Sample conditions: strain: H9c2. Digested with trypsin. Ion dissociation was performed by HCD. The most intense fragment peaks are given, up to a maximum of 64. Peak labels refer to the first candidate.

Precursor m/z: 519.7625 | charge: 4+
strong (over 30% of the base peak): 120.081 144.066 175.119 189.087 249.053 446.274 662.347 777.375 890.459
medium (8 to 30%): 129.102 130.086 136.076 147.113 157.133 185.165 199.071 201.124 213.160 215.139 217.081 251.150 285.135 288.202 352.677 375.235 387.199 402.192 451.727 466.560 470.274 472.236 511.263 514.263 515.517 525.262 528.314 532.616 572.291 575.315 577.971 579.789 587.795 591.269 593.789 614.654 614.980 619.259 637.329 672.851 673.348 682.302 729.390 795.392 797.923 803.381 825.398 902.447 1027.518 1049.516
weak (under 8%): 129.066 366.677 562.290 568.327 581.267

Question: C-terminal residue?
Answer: R, arginine.

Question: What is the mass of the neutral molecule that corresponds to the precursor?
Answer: 2075.021 Da, where the mass equals 4 times (m/z − 1.00728).

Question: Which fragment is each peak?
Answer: 777.375 = y7 | 662.347 = y6 | 446.274 = y4 | 890.459 = y8 | 175.119 = y1 | 189.087 = a2 | 120.081 = immonium F | 375.235 = y3 | 673.348 = y12++ isotope | 619.259 = b5 | 672.851 = y12++ | 514.263 = y9++ | 1049.516 = b9 | 451.727 = b8++ | 637.329 = y11++ | 472.236 = b12+++ | 577.971 = y15+++ | 217.081 = b2 | 575.315 = y5 | 587.795 = y10++ | 729.390 = y13++ | 1027.518 = y9 | 902.447 = b8 | 593.789 = b10++ | 797.923 = y14++ | 402.192 = b7++ | 803.381 = b7 | 285.135 = internal-FH | 288.202 = y2 | 201.124 = internal-SI | 251.150 = internal-HL | 199.071 = b2-H2O | 525.262 = b9++ | 366.677 = b6++

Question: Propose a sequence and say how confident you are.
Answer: DTQHHLAVFHLDSEASIR
Confidence: 99%

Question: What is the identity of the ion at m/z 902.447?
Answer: The peak at m/z 902.447 belongs to b8, i.e. the first 8 residues (DTQHHLAV), charge 1+.

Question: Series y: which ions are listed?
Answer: y1, y2, y3, y4, y5, y6, y7, y8, y9, y10, y11, y12, y13, y14 and y15.